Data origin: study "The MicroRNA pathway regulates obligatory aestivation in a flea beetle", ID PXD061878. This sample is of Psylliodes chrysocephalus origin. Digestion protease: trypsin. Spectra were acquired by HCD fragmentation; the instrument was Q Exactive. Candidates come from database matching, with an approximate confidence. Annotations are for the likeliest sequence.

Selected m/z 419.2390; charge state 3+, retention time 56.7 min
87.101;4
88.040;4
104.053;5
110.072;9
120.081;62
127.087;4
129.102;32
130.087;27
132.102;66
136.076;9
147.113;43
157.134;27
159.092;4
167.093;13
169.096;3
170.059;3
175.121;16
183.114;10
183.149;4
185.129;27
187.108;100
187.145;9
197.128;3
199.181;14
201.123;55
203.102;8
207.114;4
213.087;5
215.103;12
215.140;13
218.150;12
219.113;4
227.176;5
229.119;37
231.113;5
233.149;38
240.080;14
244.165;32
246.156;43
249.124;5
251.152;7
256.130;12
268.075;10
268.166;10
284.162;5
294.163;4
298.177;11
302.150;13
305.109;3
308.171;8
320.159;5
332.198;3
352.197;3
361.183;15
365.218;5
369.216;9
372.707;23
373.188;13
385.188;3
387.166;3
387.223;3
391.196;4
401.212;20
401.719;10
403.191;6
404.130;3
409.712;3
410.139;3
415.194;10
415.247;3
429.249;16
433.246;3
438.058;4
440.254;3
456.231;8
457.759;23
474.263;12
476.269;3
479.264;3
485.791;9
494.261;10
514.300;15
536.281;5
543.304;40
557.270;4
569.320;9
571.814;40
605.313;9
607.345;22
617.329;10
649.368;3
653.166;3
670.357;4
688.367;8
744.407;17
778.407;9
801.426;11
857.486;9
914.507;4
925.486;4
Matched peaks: 147.113 y1 +K; 218.150 y2 +A; 365.218 y3 +F; 183.114 y3^2+; 494.261 y4 +E; 607.345 y5 +L; 801.426 y6 +H(+57.02); 401.212 y6^2+; 914.507 y7 +L; 457.759 y7^2+; 514.300 y8^2+ +I; 571.814 y9^2+ +D; 229.119 b2 +ID; 649.368 b5 +ILH(+57.02); 129.102 y1-18; 130.087 y1-17; 201.123 a2; 536.281 int(DILH(+57.02)); 88.040 imm. D; 110.072 imm. H; 120.081 imm. F
Interpretation: IDILH(+57.02)LEFAK
Posterior probability: 0.60
Lower-ranked matches: n/a
Measured neutral mass: 1254.695 Da